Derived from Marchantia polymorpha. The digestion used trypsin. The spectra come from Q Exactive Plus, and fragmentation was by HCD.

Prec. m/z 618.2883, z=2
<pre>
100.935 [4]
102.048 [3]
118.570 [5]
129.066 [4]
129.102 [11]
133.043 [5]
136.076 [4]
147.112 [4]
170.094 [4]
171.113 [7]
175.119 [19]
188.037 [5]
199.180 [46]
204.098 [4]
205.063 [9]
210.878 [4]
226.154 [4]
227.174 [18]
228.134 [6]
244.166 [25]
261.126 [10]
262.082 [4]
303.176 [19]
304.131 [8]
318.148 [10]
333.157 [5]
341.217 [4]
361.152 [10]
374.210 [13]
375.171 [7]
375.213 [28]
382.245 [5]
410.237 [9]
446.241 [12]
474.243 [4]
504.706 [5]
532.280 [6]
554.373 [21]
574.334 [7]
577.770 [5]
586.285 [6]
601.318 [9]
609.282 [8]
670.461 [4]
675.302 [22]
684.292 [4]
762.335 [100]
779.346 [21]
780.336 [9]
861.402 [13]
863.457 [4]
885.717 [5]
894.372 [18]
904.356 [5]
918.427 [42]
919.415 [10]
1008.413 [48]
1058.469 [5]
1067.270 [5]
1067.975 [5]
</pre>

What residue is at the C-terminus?
It is arginine (R).

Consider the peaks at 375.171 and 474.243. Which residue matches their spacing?
The residue matching the gap of 99.072 is valine (V), residue mass 99.068.

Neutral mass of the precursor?
Neutral mass = 2 × (m/z − 1.00728) = 1234.562 Da.

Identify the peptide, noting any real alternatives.
  LGM[Oxidation]GVSGGEEGAR [firm, 99%]

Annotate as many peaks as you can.
- b_2, 171.113
- y_1, 175.119
- y_3, 303.176
- int. M[Oxidation]GV, 304.131
- b_3, 318.148
- int. GM[Oxidation]GV, 361.152
- b_4, 375.171
- b_5-CH4SO, 410.237
- a_5, 446.241
- b_5, 474.243
- p-CH4SO^2+, 586.285
- p-H2O^2+, 609.282
- y_8, 762.335
- y_9, 861.402
- y_10, 918.427